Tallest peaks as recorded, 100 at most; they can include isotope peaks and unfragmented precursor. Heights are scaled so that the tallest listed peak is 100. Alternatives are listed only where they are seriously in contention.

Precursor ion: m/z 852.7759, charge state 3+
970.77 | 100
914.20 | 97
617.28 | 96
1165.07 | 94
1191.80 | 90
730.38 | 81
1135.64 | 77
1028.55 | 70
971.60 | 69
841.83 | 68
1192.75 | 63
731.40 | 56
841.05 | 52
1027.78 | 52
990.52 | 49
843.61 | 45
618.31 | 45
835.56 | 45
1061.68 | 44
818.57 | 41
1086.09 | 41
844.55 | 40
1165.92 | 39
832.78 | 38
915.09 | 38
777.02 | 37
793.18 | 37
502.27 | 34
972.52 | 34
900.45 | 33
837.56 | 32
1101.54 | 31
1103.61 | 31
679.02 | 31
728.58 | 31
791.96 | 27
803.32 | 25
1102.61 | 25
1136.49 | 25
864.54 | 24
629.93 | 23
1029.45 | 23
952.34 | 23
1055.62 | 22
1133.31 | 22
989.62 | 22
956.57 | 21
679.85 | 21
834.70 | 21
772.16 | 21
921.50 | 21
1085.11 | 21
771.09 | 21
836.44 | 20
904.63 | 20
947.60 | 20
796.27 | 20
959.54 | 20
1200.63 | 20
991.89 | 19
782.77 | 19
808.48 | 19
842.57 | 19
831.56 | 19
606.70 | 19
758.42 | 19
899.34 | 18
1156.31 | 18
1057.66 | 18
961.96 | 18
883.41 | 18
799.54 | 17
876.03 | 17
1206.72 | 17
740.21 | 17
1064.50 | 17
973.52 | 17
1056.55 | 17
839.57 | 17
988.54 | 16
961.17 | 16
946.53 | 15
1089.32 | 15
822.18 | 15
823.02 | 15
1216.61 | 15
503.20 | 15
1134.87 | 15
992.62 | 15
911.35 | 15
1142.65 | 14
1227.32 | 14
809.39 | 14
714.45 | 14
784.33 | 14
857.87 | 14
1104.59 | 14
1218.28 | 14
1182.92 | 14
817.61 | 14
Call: EKVDM[Oxidation]EPVVDVVVEEIIDDVIR
P(correct): 99%
Mods: oxidation on M5; Elemental formula: C111H186N26O40S; Error: +0.7 ppm; Intensity explained: 25%; Observed mass: 2555.306 Da; Order not shown by the fragments: E1-V12, D19-I21
Fragment annotation: 502.27 is y4 | 503.20 is y4 M+1 | 617.28 is y5 | 618.31 is y5 M+1 | 679.02 is b12²⁺ | 728.58 is b13²⁺ | 730.38 is y6 | 793.18 is b14²⁺ | 843.61 is y7 | 914.20 is b16²⁺ | 970.77 is b17²⁺ | 1101.54 is y9 | 1102.61 is y9 M+1 | 1191.80 is b21²⁺ | 1200.63 is y10

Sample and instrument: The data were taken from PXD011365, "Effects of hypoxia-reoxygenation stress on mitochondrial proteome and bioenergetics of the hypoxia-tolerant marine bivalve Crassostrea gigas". In terms of species, the sample is from Magallana gigas. The study asks how hypoxia-reoxygenation stress changes mitochondrial function and the mitochondrial proteome and phosphoproteome of the hypoxia-tolerant Pacific oyster. Gill mitochondria from oysters exposed to normoxia (control), 24 h hypoxia, or hypoxia followed by 1 h reoxygenation were analysed. Total mitochondrial proteome (n=3 per condition) and phosphoprotein-enriched fractions (n=5 per condition) were measured. Sample conditions: material: gill mitochondria; extract: phosphoprotein-enriched mitochondrial proteins. Peptides were generated by digestion with trypsin. Fragment tolerance: 0.5 m/z.